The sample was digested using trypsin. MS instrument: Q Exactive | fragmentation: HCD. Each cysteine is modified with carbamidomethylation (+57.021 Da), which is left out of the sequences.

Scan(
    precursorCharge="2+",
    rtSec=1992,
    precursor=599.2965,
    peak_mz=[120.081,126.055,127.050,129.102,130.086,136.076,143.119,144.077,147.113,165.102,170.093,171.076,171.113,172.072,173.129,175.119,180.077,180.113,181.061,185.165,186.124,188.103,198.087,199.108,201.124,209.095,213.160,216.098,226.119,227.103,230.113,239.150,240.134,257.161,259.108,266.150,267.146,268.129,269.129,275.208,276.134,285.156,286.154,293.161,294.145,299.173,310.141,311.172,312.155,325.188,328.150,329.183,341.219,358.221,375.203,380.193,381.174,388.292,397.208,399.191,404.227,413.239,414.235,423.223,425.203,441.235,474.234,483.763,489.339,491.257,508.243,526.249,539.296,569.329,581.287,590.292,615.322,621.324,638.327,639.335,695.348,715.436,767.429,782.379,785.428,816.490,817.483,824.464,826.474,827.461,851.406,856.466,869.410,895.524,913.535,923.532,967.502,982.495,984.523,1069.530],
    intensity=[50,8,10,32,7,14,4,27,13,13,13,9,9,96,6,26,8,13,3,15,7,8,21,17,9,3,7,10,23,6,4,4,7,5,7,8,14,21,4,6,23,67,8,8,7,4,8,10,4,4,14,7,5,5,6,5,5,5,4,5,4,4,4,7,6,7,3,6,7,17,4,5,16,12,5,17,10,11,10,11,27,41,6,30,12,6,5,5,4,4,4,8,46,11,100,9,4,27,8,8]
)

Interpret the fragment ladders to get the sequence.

The neutral mass is 1196.578 Da for the 2+ precursor at m/z 599.2965.

y series read C-terminus first; origin at water plus a proton (19.018):
y1 175.119: +156.101 = R
y3 404.227: +229.108 = a gap that may be Q + T (this step gives no order)
y4 491.257: +87.030 = S
y5 638.327: +147.070 = F
y6 695.348: +57.021 = G
y7 782.379: +87.031 = S
y8 869.410: +87.031 = S
y9 982.495: +113.085 = L/I
y10 1069.530: +87.035 = S
Delta (MH+ - last y): 128.06 = Q

The b ladder begins at 1.007 (a proton) and is read from the N-terminus:
b2 216.098: +215.091 = a gap that may be N + T, or Q + S (this step gives no order)
b3 329.183: +113.085 = L/I

Combined: QSLSSGFS[gap 229.108]R. These steps give only the mass of each gap. Each L may be isoleucine.

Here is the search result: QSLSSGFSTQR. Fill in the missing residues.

The gap of 229.108 is TQ, calculated 229.106.
Whole peptide: calculated 1196.579 Da, measured 1196.578.

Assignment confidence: firm
Fragment annotation:
F immonium	120.081
y1	175.119
a2	188.103
b2-H2O	198.087
b2	216.098
y2-NH3	286.154
b3-H2O	311.172
b3-NH3	312.155
b3	329.183
b4-NH3	399.191
y3	404.227
y4-NH3	474.234
y4	491.257
precursor-H2O++	590.292
y5	638.327
y6	695.348
y7	782.379
y8-H2O	851.406
y8	869.410
y9	982.495
y10	1069.530